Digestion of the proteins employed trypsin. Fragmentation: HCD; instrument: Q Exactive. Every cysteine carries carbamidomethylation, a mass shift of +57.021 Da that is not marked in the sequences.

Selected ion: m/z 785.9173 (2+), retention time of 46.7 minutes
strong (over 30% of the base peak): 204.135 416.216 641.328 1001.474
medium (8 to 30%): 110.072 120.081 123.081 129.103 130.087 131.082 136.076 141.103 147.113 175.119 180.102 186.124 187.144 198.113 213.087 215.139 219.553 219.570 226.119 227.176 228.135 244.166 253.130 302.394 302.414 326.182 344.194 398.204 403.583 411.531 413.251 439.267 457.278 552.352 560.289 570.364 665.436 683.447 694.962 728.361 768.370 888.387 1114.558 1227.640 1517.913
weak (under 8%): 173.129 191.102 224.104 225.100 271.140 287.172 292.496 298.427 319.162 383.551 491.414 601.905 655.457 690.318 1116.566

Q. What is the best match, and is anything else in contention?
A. K[GG]TLLLCSPQPDGK
Certainty: secure, 99%

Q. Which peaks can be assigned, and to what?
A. 129.103 y1-H2O, 130.087 y1-NH3, 147.113 y1, 186.124 y2-H2O, 187.144 internal TL-CO, 204.135 y2, 213.087 internal PD, 215.139 internal TL, 226.119 internal PQ, 227.176 internal LL, 319.162 y3, 326.182 b2-H2O, 344.194 b2, 398.204 y4-H2O, 416.216 y4, 439.267 b3-H2O, 457.278 b3, 552.352 b4-H2O, 570.364 b4, 641.328 y6, 665.436 b5-H2O, 683.447 b5, 728.361 y7, 888.387 y8, 1001.474 y9, 1114.558 y10, 1227.640 y11

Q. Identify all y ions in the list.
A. y1, y2, y3, y4, y6, y7, y8, y9, y10 and y11.